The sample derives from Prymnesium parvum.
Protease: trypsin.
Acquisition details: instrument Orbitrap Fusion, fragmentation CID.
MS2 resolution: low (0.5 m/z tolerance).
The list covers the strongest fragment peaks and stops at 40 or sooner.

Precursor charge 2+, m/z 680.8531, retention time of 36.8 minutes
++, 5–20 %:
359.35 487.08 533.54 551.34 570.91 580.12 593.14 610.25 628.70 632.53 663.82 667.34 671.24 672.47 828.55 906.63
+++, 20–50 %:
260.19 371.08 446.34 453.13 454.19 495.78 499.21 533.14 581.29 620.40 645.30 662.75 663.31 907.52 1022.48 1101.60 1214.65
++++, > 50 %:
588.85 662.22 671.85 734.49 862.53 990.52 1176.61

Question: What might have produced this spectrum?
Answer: ALGEQQNSSSVIK (0.99)

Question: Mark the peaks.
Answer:
ion	m/z
y2	260.19
y3	359.35
y4	446.34
y5	533.54
y6	620.40
y7	734.49
y8	862.53
y9	990.52
y9++	495.78
y11	1176.61
y11++	588.85
y12++	645.30
b4	371.08
b5	499.21
b8	828.55
b12	1214.65
b6-NH3	610.25
b11 or y10-H2O	1101.60
p-H2O++	671.85

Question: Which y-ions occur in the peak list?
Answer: y2, y3, y4, y5, y6, y7, y8, y9, y11 and y12.

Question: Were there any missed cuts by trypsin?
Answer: None were missed.